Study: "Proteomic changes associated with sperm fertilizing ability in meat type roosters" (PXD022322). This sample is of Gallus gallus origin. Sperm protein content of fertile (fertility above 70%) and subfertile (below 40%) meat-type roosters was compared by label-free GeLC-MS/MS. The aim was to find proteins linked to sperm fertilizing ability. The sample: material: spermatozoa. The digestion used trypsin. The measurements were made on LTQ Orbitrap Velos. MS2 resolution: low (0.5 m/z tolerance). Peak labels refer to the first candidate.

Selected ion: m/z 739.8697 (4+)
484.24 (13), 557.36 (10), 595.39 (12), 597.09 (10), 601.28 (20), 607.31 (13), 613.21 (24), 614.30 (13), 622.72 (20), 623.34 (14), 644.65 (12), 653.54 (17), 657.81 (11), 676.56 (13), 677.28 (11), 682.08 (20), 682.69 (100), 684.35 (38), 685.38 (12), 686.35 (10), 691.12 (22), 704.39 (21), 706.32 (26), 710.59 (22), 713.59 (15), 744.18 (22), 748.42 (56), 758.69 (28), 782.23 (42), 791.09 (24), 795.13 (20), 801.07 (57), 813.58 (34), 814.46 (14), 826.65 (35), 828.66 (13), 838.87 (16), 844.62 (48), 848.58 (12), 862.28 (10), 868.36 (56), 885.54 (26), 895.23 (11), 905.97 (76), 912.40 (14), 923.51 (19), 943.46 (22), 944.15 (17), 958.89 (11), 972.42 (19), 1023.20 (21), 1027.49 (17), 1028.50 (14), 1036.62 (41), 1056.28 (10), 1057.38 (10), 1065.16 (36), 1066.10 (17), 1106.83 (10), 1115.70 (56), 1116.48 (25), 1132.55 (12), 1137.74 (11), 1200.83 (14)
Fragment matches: 484.24 [y4], 557.36 [b5], 613.21 [y5], 682.69 [b20(3+)], 684.35 [y6], 685.38 [y6 13C], 791.09 [y14(2+)], 801.07 [y23(3+)], 813.58 [y7], 814.46 [y7 13C], 826.65 [y15(2+)], 828.66 [b8], 844.62 [y24(3+)], 868.36 [y25(3+)], 885.54 [b9], 895.23 [y16(2+)], 905.97 [y26(3+)], 912.40 [y8], 923.51 [y17(2+)], 1023.20 [b20(2+)], 1027.49 [y9], 1028.50 [y9 13C], 1036.62 [y19(2+)], 1065.16 [y20(2+)], 1115.70 [y21(2+)], 1200.83 [y23(2+)]
First choice: KLLAMGITGPEGHALSHSEDVEAEATHR
Match probability: 0.99
Formula: C125H202N38O43S
Monoisotopic mass: 2955.4509 Da
Cleavages seen: 17 of 27
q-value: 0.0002
Protein match: Dihydropyrimidinase (DPYS, A0A8V0YK52)
Protein positions: 250-277
Residues whose order the peaks leave open: K1-L2, G6-I7, P10-E11, L15-E19, A25-R28